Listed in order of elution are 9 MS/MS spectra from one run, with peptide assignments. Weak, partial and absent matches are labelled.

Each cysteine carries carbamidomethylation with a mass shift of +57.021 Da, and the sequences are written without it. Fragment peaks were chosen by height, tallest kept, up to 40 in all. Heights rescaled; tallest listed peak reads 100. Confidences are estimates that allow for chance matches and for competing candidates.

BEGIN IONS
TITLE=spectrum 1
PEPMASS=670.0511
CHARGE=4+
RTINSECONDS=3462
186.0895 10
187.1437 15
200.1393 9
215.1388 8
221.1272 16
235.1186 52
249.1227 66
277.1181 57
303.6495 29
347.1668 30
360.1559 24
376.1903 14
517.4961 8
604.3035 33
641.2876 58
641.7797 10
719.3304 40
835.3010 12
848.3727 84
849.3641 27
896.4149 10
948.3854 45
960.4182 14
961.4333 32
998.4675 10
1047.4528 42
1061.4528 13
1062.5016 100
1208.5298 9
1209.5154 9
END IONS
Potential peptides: not identified
Neutral mass: 2676.175 Da

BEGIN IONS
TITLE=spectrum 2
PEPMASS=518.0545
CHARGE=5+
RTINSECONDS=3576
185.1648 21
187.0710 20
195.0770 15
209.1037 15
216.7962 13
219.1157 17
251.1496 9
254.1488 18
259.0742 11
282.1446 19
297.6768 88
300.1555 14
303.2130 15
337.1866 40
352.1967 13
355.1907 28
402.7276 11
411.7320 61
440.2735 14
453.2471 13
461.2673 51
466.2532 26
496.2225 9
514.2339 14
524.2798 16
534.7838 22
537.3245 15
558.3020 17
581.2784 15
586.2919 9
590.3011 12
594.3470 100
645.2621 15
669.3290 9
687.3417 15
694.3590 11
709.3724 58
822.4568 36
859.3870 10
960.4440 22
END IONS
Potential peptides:
- EGLMTTIHAYTGDQM[+15.9949]VLDGPHRK 85%
Mods: oxidation on M15
Formula: C110H176N32O36S2
Share of listed intensity explained: 67%
Protein match: Glyceraldehyde-3-phosphate dehydrogenase (gapC, Q8DVV3)
Taxon: Streptococcus mutans
Neutral mass: 2585.236 Da
Fragment annotation:
187.0710  b2
209.1037  internal-HA
251.1496  internal-IH
282.1446  b3-H2O
297.6768  y5^2+
300.1555  b3
303.2130  y2
352.1967  internal-TIH
355.1907  y6^2+
402.7276  y7-H2O^2+
411.7320  y7^2+
440.2735  y3
453.2471  internal-TTIH
461.2673  y8^2+
514.2339  b5-H2O
534.7838  y9^2+
537.3245  y4
590.3011  y10-NH3^2+
594.3470  y5
709.3724  y6
822.4568  y7

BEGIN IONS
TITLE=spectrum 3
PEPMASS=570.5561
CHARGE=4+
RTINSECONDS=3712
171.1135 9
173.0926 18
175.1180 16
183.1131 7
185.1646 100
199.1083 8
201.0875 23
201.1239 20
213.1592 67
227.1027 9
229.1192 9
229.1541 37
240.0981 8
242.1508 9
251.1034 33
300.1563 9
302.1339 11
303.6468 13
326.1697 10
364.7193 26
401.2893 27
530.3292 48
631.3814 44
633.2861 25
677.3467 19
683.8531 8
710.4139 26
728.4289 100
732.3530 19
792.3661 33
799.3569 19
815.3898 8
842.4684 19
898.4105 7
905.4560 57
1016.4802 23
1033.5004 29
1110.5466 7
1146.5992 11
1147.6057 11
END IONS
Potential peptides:
- IVVMDKGHMVQQANPTELLR 90%
Mods: none
Formula: C98H167N29O29S2
Share of listed intensity explained: 51%
Protein match: Quaternary amine transport ATP-binding protein (IGS65_007385, A0AAX1K1G4)
Taxon: Streptococcus mutans
Neutral mass: 2278.195 Da
Fragment annotation:
171.1135  internal-PT-CO
175.1180  y1
185.1646  a2
199.1083  internal-PT
213.1592  b2
364.7193  y6^2+
401.2893  y3
530.3292  y4
631.3814  y5
683.8531  b12^2+
710.4139  y6-H2O
728.4289  y6
842.4684  y7

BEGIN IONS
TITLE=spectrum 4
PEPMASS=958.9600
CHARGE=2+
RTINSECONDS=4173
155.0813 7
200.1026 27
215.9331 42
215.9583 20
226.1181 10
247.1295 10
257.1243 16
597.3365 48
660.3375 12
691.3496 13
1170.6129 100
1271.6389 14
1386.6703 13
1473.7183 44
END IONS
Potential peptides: unassigned
Neutral mass: 1915.905 Da

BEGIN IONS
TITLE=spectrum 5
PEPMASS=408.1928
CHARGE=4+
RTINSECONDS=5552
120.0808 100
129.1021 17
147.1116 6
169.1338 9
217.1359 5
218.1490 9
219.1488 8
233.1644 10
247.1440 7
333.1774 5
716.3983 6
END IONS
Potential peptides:
- VFADETTTTSDVDTK 30%
Neutral mass: 1628.742 Da
Fragment annotation:
120.0808  imm F
129.1021  y1-H2O
147.1116  y1
219.1488  a2
247.1440  b2

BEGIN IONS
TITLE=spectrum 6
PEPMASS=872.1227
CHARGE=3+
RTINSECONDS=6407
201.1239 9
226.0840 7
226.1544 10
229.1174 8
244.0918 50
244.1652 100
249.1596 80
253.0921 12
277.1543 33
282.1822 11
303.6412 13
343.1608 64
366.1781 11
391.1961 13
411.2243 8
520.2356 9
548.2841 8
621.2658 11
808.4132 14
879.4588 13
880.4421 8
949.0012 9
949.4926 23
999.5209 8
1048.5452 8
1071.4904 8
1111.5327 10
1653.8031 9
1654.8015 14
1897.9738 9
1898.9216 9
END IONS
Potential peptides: unassigned
Neutral mass: 2613.346 Da

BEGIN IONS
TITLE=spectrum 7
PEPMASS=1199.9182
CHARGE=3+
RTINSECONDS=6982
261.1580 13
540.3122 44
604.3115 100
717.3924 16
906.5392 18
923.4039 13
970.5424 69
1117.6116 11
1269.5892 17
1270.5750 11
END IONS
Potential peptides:
- IFSPAPAHFGEDPNANTNIVDWSFPGVLPVM[+15.9949]NK 60%
Neutral mass: 3596.733 Da
Fragment annotation:
261.1580  b2
540.3122  y5-CH4SO
604.3115  y5
717.3924  y6
906.5392  y9-CH4SO
970.5424  y9
1117.6116  y10
1269.5892  b12

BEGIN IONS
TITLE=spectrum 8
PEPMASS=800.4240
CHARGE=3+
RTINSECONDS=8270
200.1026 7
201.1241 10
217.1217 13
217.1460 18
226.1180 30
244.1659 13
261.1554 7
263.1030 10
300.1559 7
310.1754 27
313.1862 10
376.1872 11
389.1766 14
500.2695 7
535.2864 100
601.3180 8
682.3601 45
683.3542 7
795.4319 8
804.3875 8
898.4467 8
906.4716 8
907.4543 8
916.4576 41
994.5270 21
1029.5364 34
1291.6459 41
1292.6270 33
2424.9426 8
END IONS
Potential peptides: unassigned
Neutral mass: 2398.250 Da

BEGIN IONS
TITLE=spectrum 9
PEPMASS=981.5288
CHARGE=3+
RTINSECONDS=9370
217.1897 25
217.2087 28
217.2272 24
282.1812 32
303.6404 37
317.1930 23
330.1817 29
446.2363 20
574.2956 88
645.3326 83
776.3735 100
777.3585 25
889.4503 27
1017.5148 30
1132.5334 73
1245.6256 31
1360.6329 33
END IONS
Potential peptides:
- FTVLTAVGLLPIAASGADLDQLMAGAEAAR 90%
Mods: none
Formula: C130H216N34O41S
Share of listed intensity explained: 76%
Protein match: Glucose-6-phosphate isomerase (pgi, Q9X670)
Taxon: Streptococcus mutans
Neutral mass: 2941.565 Da
Fragment annotation:
282.1812  internal-PIA
317.1930  y3
330.1817  b3-H2O
446.2363  y4
574.2956  y6
645.3326  y7
776.3735  y8
889.4503  y9
1017.5148  y10
1132.5334  y11
1245.6256  y12

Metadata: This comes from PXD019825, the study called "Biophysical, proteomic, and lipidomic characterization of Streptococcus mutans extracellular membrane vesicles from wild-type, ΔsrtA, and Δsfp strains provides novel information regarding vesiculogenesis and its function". The sample is from Streptococcus mutans serotype C. The sample: material: cytoplasmic membrane; medium: Terleckyj defined medium; genotype: sfp deletion. Enzyme used for proteolysis: trypsin. Acquisition instrument: Q Exactive HF.